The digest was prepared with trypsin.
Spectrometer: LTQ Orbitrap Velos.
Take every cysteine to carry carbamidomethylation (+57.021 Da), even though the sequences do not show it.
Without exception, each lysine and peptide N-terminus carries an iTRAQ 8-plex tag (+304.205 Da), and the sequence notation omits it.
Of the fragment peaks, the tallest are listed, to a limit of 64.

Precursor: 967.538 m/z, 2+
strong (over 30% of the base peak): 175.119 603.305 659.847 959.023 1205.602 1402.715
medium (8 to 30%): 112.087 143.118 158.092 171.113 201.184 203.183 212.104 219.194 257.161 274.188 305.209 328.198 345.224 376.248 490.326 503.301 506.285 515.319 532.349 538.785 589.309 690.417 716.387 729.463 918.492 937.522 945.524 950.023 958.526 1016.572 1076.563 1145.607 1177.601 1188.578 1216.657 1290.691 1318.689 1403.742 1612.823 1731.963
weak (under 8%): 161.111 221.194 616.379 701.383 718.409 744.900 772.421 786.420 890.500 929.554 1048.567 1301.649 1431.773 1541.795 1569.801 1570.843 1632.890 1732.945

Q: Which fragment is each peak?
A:
175.119 → y1 +R
274.188 → y2 +V
345.224 → y3 +A
616.379 → y6 +IGT
729.463 → y7 +L
1016.572 → y10 +SAE
1145.607 → y11 +E
1216.657 → y12 +A
1402.715 → y14 +GE
376.248 → b1 +A
532.349 → b2 +R
718.409 → b4 +GE
918.492 → b6 +AE
1076.563 → b8 +SA
538.785 → b8++
1205.602 → b9 +E
603.305 → b9++
1318.689 → b10 +L
659.847 → b10++
1431.773 → b11 +I
716.387 → b11++
744.900 → b12++ +G
158.092 → y1-NH3
257.161 → y2-NH3
328.198 → y3-NH3
1541.795 → y15-NH3
515.319 → b2-NH3
701.383 → b4-NH3
772.421 → b5-NH3
1188.578 → b9-NH3
1301.649 → b10-NH3
786.420 → b13-H2O++
690.417 → a4
890.500 → a6
1048.567 → a8
1290.691 → a10
958.526 → precursor-H2O++
959.023 → precursor-NH3++
143.118 → int. IG-CO
171.113 → int. IG
112.087 → imm. R-NH3

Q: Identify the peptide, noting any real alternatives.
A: ARGEAESAELIGTAVR [99%]

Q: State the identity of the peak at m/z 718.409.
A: The peak at m/z 718.409 is the ion b4, which here means the first 4 residues (ARGE), charge 1+.